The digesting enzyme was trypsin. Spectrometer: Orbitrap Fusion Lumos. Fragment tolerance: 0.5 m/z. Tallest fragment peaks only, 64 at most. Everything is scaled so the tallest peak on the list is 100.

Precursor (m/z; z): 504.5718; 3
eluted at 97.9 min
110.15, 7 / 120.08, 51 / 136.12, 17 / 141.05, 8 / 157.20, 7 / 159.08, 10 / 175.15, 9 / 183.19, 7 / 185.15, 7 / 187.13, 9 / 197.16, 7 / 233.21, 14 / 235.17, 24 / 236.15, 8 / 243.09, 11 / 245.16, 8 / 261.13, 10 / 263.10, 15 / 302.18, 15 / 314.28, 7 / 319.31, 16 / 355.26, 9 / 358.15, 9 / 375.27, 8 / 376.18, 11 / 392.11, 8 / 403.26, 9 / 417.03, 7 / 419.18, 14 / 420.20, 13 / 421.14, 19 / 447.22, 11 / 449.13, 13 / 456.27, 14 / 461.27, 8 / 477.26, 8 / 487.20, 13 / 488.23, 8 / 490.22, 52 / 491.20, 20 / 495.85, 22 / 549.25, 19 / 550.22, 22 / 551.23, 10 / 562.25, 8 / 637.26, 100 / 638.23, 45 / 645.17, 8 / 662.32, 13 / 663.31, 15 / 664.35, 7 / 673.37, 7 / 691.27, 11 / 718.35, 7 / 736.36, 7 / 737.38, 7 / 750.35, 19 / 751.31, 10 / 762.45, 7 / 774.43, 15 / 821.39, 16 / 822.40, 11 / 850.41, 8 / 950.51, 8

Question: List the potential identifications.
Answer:
1. ADDFIEALFARED (99%)

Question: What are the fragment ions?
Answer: 637.26: y5, 490.22: y4, 120.08: immonium F, 638.23: y5 iso1, 491.20: y4 iso1, 750.35: y6, 421.14: a4, 821.39: y7, 319.31: y5 2+, 302.18: b3, 263.10: y2, 663.31: y11 2+, 419.18: y3, 449.13: b4, 691.27: b6, 376.18: y6 2+, 159.08: a2, 751.31: y6 iso1, 187.13: b2, 562.25: b5, 245.16: y2-H2O, 950.51: y8, 762.45: b7

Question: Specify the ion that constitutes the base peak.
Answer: That peak, m/z 637.26, is y5: the last 5 residues (FARED), charge 1+.

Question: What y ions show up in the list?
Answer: y2, y3, y4, y5, y6, y7, y8 and y11.

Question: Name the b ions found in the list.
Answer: b2, b3, b4, b5, b6 and b7.

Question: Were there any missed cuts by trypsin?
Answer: 1 missed, following R11.